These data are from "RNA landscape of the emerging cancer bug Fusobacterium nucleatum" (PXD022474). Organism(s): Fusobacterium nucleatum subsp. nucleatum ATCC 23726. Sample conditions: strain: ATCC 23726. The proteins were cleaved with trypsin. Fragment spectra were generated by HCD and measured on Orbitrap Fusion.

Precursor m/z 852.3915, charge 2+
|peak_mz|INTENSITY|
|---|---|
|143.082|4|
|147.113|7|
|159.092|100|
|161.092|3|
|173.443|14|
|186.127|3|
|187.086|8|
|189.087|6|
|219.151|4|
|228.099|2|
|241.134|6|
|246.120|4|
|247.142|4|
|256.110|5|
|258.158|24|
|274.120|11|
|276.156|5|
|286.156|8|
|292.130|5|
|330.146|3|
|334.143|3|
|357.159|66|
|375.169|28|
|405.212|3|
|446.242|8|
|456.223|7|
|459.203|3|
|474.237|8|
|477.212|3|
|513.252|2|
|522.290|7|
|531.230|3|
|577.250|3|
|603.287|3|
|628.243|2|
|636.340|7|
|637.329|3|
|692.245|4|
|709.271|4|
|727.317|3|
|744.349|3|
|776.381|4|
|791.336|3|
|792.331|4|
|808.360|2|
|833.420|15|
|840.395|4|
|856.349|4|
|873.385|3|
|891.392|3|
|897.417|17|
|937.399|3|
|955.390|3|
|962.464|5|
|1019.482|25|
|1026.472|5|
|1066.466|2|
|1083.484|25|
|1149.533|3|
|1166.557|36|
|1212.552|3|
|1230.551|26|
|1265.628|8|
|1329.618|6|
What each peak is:
147.113: y1
159.092: immonium W
161.092: a2
189.087: b2
256.110: internal SW-H2O
274.120: internal SW
276.156: y2
286.156: internal WV
334.143: internal FGE
357.159: b3-H2O
375.169: b3
446.242: a4
456.223: b4-H2O
474.237: b4
522.290: y4
603.287: b5-H2O
636.340: y5
833.420: y8-CH4SO
840.395: y7
897.417: y8
962.464: y9-CH4SO
1019.482: y10-CH4SO
1026.472: y9
1066.466: y10-NH3
1083.484: y10
1166.557: y11-CH4SO
1212.552: y11-H2O
1230.551: y11
1265.628: y12-CH4SO
1329.618: y12
Best candidate: TSWVFGEGGM[+15.9949]NFVEK
Match probability: 99%
Could also be: -
Modifications: oxidation on M10
Elemental formula: C77H110N18O24S
Theoretical neutral mass: 1702.7661 Da
Error: +1.4 ppm
Explained intensity: 76%
From protein: dTDP-4-dehydrorhamnose reductase (rfbD, D5RFH7)
Protein's organism: Fusobacterium nucleatum
Neutral mass: 1702.768 Da